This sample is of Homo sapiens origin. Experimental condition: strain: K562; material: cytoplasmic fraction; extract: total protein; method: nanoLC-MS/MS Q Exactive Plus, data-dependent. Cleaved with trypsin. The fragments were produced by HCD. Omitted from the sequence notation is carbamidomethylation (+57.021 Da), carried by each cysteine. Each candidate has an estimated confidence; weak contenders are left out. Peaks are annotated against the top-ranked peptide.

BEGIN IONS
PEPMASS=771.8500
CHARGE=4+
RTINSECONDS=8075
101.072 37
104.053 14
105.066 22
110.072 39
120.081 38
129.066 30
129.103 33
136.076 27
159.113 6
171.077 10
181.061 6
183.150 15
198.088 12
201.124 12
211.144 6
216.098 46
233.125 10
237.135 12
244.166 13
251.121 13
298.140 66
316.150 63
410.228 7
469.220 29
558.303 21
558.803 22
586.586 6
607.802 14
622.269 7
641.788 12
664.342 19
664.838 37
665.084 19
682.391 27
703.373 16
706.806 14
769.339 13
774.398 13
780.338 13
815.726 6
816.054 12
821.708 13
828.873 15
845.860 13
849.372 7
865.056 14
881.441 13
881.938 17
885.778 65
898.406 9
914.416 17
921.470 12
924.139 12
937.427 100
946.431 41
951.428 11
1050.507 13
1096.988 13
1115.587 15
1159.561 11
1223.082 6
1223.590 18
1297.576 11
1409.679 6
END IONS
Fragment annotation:
- a2, 101.07
- Imm-M, 104.05
- Imm-H, 110.07
- Imm-F, 120.08
- b2, 129.07
- y1-H2O, 129.10
- Imm-Y, 136.08
- b3-H2O, 198.09
- b3, 216.10
- y2, 244.17
- y8++, 469.22
- b6, 622.27
- y6, 769.34
- y14++, 849.37
- b23+++, 865.06
- y8, 937.43
- y16++, 946.43
- y9, 1050.51
Peptide: GASQFMGNVYHPPTYHDMLPAFMCSPK picked at isotope +1 (fairly high)
Elemental formula: C138H199N35O38S4
Order not fixed by the main ion series: G1-A2, Q4-M6, G7-H11, T14-M18, P20-A21, F22-M23, C24-S25, P26-K27